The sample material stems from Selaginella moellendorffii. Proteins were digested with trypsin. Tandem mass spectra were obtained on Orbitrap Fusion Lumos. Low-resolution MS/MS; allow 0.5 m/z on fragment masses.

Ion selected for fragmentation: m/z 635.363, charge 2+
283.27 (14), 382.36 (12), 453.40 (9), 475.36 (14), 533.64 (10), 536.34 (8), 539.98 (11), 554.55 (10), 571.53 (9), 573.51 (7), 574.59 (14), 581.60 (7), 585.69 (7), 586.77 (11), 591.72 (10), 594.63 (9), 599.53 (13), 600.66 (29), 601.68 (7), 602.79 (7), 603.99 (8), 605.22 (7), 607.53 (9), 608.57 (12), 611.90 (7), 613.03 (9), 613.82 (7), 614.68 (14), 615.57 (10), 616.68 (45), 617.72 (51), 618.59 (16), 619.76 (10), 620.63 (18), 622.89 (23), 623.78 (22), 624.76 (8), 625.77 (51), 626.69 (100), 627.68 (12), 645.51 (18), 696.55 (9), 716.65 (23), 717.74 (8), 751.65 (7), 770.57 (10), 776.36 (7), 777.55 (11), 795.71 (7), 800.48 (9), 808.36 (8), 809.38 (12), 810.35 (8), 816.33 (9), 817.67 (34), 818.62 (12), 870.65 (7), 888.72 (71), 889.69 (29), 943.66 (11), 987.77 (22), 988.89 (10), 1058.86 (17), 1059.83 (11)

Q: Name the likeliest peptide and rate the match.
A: PNAVATAAVLQSK
ID confidence: very high, 99%
Alternative assignments: none

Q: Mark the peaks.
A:
m/z 283.27: b3+
m/z 382.36: b4+
m/z 453.40: b5+
m/z 475.36: y4+
m/z 554.55: b6+
m/z 574.59: y5+
m/z 607.53: b7-H2O+
m/z 608.57: b7-NH3+
m/z 626.69: precursor-H2O++
m/z 645.51: y6+
m/z 696.55: b8+
m/z 716.65: y7+
m/z 717.74: y7+ isotope
m/z 777.55: b9-H2O+
m/z 795.71: b9+
m/z 817.67: y8+
m/z 818.62: y8+ isotope
m/z 870.65: y9-H2O+
m/z 888.72: y9+
m/z 889.69: y9+ isotope
m/z 987.77: y10+
m/z 988.89: y10+ isotope
m/z 1058.86: y11+
m/z 1059.83: y11+ isotope

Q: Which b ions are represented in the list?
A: b3, b4, b5, b6, b8 and b9.